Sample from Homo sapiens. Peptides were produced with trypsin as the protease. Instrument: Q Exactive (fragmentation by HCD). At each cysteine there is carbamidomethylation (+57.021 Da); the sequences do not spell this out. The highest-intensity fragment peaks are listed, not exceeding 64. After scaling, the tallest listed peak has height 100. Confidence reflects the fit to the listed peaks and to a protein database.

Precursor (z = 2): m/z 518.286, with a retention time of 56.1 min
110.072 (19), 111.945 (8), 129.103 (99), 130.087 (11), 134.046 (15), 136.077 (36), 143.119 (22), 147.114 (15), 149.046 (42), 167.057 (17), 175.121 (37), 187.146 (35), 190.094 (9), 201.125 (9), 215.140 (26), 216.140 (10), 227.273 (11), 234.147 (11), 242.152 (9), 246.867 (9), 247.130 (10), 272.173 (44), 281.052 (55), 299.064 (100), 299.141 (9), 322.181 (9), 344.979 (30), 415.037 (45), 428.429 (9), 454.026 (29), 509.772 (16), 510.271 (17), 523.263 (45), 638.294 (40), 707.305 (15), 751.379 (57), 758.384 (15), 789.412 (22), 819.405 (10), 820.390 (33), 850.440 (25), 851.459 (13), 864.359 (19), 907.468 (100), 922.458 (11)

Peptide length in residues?
10 residues long.

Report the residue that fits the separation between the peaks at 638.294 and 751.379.
Taking the difference yields 113.085, in agreement with leucine or isoleucine (L/I), residue mass 113.084.

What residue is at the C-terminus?
R, arginine.

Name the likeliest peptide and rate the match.
KGVLDGYGAR
Assignment confidence: 99%

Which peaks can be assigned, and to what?
136.077 [imm Y]; 175.121 [y1]; 509.772 [precursor-NH3(2+)]; 510.271 [precursor-NH3(2+) isotope]; 523.263 [y5]; 638.294 [y6]; 751.379 [y7]; 850.440 [y8]; 907.468 [y9]

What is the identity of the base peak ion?
At m/z 907.468 the ion is y9, which denotes the last 9 residues (GVLDGYGAR), charge 1+.

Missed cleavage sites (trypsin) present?
1 altogether: after K1.

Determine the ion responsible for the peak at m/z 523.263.
The peak at m/z 523.263 comes from y5, that is, the last 5 residues (GYGAR), charge 1+.

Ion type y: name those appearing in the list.
y1, y5, y6, y7, y8 and y9.